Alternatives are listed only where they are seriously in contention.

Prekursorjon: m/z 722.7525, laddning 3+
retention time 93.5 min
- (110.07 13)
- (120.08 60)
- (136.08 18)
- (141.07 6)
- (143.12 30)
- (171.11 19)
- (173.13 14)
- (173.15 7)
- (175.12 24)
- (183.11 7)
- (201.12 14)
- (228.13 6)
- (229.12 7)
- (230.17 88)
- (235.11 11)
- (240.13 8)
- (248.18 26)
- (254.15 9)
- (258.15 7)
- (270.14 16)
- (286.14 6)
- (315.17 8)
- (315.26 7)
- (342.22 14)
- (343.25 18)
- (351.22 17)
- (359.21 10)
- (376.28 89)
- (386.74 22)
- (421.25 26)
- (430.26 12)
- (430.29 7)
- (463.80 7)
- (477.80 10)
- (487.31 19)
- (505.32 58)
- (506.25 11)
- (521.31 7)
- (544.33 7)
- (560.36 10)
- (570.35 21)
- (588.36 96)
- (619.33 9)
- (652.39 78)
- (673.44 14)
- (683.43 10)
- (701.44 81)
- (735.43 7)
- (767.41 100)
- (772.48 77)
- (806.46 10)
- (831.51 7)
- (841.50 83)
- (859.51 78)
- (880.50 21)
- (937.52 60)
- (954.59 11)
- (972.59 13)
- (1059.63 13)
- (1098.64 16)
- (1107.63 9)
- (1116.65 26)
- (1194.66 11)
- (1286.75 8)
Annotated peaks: y1 (376.28), y2 (505.32), y3 (652.39), y4 (767.41), y5 (880.50), y6 (937.52), y8 (1107.63), y9 (1194.66), b1 (343.25), b2 (430.29), b3 (487.31), b4 (588.36), b5 (701.44), b6 (772.48), b7 (859.51), b8 (972.59), b9 (1059.63), b10 (1116.65), b12 (1286.75), b4-H2O (570.35), b5-H2O (683.43), b7-H2O (841.50), b8-H2O (954.59), b10-H2O (1098.64), a1 (315.26), a4 (560.36), a5 (673.44), a7 (831.51), int. GL-CO (143.12), int. GL (171.11), int. SL-CO (173.13), int. SL-H2O (183.11), int. SL (201.12), int. GLG (228.13), int. ID (229.12), int. LSG-H2O (240.13), int. LSG (258.15), int. GID (286.14), int. SGLG (315.17), immonium F (120.08), intact tag (230.17)
Peptide matches:
#1 (+229.16)-LSGTIASLSGLGIDFEK(+229.16) 99%
Chemical formula: C92[13C]8H166N20[15N]2O30
Share of listed intensity explained: 81%
Bonds covered: 16 of 16
Order taken from the database: none

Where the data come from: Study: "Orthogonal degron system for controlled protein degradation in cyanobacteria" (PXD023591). The sample was prepared from Synechococcus elongatus PCC 7942 = FACHB-805. Experimental condition: strain: PCC 7942; method: TMT labelling, nanoLC-MS/MS Q Exactive HF-X, HCD DDA; mixed conditions: uninduced, 2 h induced, 4 h induced degron system (3 replicates each). Digestion was done with trypsin.